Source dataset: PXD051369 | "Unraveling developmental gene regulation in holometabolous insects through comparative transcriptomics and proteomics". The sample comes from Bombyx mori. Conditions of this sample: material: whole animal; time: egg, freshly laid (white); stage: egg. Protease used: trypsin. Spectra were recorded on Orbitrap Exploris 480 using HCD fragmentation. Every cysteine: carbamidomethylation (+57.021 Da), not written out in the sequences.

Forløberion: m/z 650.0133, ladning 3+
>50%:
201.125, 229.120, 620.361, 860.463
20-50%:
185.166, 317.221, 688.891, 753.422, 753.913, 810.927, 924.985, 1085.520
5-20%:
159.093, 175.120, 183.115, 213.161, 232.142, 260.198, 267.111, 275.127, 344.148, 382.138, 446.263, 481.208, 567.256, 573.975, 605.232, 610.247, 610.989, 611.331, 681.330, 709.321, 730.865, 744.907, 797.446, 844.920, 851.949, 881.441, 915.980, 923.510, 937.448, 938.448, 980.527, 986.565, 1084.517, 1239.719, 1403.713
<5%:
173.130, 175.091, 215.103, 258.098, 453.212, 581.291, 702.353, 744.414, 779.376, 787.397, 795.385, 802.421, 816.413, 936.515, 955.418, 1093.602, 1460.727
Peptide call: VEVDEHPRPQTTLEGLK
Conf.: 99%
Formula: C84H138N24O29 | Theoretical neutral mass: 1947.0062 Da | Mass error: +6.1 ppm | Share of listed intensity explained: 63% | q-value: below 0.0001 | Organism: Bombyx mori | Neutral mass: 1947.018 Da
Fragment annotation:
260.198	y2 +LK
317.221	y3 +G
446.263	y4 +E
986.565	y9
1239.719	y11 +PR
620.361	y11^2+
688.891	y12^2+ +H
810.927	y14^2+ +DE
860.463	y15^2+ +V
573.975	y15^3+
924.985	y16^2+ +E
229.120	b2 +VE
709.321	b6
816.413	b14^2+
844.920	b15^2+ +G
744.414	y7-17
744.907	y13-17^2+
802.421	y14-17^2+
851.949	y15-17^2+
915.980	y16-18^2+
201.125	a2
681.330	a6
215.103	int(VD)
267.111	int(EH)
344.148	int(EVD)
382.138	int(DEH)
481.208	int(VDEH)